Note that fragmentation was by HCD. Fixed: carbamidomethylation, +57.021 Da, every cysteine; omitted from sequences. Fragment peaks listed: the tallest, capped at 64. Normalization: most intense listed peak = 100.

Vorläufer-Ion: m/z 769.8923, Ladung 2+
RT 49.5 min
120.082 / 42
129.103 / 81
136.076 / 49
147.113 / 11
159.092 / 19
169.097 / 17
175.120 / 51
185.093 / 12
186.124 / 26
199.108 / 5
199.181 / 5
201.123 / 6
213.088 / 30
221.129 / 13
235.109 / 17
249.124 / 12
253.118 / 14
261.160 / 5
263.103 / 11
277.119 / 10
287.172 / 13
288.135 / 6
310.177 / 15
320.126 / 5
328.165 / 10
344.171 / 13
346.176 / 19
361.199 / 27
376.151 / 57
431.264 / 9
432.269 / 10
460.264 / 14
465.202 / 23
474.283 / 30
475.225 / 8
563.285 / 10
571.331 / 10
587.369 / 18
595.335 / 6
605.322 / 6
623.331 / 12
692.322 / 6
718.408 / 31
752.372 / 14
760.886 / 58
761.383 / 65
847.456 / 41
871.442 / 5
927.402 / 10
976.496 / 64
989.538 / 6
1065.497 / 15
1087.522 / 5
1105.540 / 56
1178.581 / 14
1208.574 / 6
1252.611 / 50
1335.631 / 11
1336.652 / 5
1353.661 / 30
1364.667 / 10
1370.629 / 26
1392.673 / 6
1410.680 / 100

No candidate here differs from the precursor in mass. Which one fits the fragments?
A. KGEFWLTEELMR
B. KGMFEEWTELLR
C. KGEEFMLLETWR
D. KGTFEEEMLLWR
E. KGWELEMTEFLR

Answer: D

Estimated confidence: confident
Annotated peaks: 120.082 is imm(F), 159.092 is imm(W), 169.097 is b(2)-NH3, 175.120 is y(1), 186.124 is b(2), 221.129 is int TF-CO, 249.124 is int TF, 277.119 is int FE, 287.172 is b(3), 344.171 is y(2)-NH3, 361.199 is y(2), 474.283 is y(3), 563.285 is b(5), 587.369 is y(4), 692.322 is b(6), 718.408 is y(5), 760.886 is p-H2O++, 761.383 is p-NH3++, 847.456 is y(6), 976.496 is y(7), 1065.497 is b(9), 1087.522 is y(8)-H2O, 1105.540 is y(8), 1178.581 is b(10), 1252.611 is y(9), 1353.661 is y(10), 1364.667 is b(11), 1392.673 is y(11)-H2O, 1410.680 is y(11)